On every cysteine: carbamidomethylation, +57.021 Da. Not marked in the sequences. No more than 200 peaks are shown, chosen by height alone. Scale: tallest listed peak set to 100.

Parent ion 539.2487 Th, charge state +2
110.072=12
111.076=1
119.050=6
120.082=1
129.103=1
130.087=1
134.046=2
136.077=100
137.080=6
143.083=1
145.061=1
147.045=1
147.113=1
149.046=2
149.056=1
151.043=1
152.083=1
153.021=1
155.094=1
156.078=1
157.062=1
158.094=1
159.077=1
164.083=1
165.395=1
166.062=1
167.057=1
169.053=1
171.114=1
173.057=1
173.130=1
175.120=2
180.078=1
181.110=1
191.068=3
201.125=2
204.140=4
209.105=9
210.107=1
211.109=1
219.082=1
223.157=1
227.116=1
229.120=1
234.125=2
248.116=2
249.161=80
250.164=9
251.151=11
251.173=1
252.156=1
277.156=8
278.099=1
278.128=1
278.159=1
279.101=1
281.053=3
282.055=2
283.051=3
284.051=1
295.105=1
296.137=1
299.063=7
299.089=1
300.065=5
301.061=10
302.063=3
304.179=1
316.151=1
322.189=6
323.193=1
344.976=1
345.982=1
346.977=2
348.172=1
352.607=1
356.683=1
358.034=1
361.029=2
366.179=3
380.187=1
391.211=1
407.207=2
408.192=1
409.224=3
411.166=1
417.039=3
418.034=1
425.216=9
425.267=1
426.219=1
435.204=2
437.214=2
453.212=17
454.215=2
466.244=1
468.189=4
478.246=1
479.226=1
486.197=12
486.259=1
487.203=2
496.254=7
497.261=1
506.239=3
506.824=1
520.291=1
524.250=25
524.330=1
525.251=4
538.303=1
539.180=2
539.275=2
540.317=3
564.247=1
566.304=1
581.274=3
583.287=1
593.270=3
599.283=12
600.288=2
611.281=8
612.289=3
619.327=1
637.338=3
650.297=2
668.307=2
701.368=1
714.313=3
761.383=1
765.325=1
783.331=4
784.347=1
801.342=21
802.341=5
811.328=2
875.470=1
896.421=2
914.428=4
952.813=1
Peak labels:
134.046: y1 +D
191.068: y2 +G
278.099: y3 +S
486.197: y5 +HA
599.283: y6 +L
714.313: y7 +D
801.342: y8 +S
914.428: y9 +L
277.156: b2 +YL
173.057: y2-H2O
468.189: y5-H2O
581.274: y6-H2O
783.331: y8-H2O
896.421: y9-H2O
249.161: a2
145.061: int SG
159.077: int AS
173.130: int LS-CO
181.110: int HA-CO
201.125: int LS
209.105: int HA
223.157: int LH-CO
229.120: int DL
251.151: int LH
278.128: int HAS-H2O
296.137: int HAS
316.151: int LSD
322.189: int LHA
366.179: int DLH
409.224: int LHAS
437.214: int DLHA
453.212: int SDLH
110.072: imm(H)
136.077: imm(Y)
111.076: imm(H) isotope
137.080: imm(Y) isotope
210.107: int HA isotope
250.164: a2 isotope
252.156: int LH isotope
278.159: b2 isotope
323.193: int LHA isotope
454.215: int SDLH isotope
487.203: y5 isotope
600.288: y6 isotope
802.341: y8 isotope
Rank 1: YLSDLHASGD
Reliability: 0.99
Mods: none
Precursor mass error: +5.0 ppm
Matched intensity: 67%
Bonds covered: 8 of 9
Protein match: Exocyst complex component 2 (EXOC2, Q96KP1)
Location: 359-368
Residues the ladder does not order: H6-A7

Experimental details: Species of origin: Homo sapiens. Fragmentation was done with HCD.